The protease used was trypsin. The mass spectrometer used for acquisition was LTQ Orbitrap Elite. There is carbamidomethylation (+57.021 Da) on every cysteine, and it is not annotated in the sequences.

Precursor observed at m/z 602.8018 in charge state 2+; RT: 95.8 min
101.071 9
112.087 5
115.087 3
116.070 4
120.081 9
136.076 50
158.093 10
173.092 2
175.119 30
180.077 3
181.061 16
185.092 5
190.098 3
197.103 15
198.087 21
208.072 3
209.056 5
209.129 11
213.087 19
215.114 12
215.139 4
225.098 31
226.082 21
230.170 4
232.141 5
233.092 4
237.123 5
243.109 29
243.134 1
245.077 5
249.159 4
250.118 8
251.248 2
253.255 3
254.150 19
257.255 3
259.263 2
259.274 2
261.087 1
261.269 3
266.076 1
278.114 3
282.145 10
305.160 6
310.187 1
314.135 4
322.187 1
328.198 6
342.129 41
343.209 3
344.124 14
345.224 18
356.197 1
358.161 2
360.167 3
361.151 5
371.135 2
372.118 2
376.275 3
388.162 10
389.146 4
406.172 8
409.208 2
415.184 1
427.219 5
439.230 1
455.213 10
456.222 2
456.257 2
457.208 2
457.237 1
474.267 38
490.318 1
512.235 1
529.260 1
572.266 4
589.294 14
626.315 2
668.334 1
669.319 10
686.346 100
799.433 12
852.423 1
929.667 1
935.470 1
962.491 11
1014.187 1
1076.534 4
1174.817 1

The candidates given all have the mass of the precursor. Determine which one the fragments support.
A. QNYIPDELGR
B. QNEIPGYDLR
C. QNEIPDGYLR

Answer A: QNYIPDELGR.

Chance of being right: 99%
Matched peaks: 101.071 [a1]; 112.087 [R-17 immonium]; 136.076 [Y immonium]; 158.093 [y1-17]; 175.119 [y1]; 185.092 [internal PD-28]; 213.087 [internal PD]; 215.114 [a2]; 215.139 [internal EL-28]; 225.098 [b2-18]; 226.082 [b2-17]; 232.141 [y2]; 243.109 [b2]; 243.134 [internal EL]; 245.077 [internal DE]; 250.118 [internal NY-28]; 278.114 [internal NY]; 328.198 [y3-17]; 342.129 [internal PDE]; 345.224 [y3]; 358.161 [internal DEL]; 388.162 [b3-18]; 389.146 [b3-17]; 406.172 [b3]; 415.184 [internal DELG]; 455.213 [internal IPDE]; 456.257 [y4-18]; 457.237 [y4-17]; 474.267 [y4]; 512.235 [internal PDELG]; 572.266 [y5-17]; 589.294 [y5]; 668.334 [y6-18]; 669.319 [y6-17]; 686.346 [y6]; 799.433 [y7]; 962.491 [y8]; 1076.534 [y9]